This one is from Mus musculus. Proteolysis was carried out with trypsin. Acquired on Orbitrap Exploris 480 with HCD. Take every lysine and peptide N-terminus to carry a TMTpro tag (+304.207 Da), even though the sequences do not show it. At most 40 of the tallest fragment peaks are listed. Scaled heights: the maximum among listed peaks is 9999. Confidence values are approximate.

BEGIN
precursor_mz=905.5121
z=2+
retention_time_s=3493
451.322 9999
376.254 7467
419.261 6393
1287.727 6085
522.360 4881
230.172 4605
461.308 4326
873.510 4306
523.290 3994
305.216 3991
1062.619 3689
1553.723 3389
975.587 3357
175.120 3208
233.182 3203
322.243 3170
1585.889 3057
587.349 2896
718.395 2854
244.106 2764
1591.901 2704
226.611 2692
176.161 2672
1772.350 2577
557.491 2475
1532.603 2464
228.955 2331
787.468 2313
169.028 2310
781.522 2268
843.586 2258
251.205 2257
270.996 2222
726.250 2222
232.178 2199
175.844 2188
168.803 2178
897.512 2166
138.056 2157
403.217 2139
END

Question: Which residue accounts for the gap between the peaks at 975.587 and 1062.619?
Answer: A residue mass of 87.032, that of serine (S), matches the observed gap of 87.032.

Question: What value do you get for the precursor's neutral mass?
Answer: (m/z − 1.00728) × 2 = 1809.010 Da.

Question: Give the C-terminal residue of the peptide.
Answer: Lysine, symbol K.

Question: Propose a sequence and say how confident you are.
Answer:
#1 AM(ox)PQSPENIAK 99%

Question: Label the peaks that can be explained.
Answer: 451.322 -> y1 | 522.360 -> y2 | 975.587 -> y6 | 1062.619 -> y7 | 1287.727 -> y9 | 376.254 -> b1 | 523.290 -> b2 | 873.510 -> precursor-CH4SO(2+) | 305.216 -> intact tag

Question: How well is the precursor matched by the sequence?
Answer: Theoretical m/z 905.5049; mass error +8.0 ppm.

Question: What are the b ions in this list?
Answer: b1 and b2.

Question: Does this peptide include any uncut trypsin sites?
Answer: Missed cleavages: none.

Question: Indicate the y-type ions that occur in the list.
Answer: y1, y2, y6, y7 and y9.